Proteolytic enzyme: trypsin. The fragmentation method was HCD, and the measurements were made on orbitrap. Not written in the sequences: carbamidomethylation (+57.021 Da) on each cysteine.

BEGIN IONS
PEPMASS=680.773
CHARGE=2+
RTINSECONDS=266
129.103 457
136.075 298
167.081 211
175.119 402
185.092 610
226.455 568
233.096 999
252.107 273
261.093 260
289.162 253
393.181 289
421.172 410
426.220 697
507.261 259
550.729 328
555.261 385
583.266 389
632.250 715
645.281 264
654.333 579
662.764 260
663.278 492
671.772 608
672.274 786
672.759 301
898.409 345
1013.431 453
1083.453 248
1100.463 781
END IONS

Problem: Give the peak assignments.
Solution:
| m/z | ion |
|---|---|
| 233.096 | a2+ |
| 672.274 | p-NH3++ |
| 1100.463 | y9+ |
| 426.220 | y3+ |
| 671.772 | p-H2O++ |
| 654.333 | y5+ |
| 1013.431 | y8+ |
| 175.119 | y1+ |
| 555.261 | y4+ |
| 898.409 | y7+ |
| 550.729 | y9++ |
| 261.093 | b2+ |
| 289.162 | y2+ |
| 1083.453 | y9-NH3+ |

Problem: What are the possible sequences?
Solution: EMSDDEVEHNR
Assignment confidence: 99%
Could also be: none

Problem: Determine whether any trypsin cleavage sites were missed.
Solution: None.

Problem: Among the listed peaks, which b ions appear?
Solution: b2.

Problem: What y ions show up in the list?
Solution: y1, y2, y3, y4, y5, y7, y8 and y9.

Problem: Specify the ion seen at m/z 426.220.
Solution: mz=426.220; ion=y3+; description=the last 3 residues (HNR), charge 1+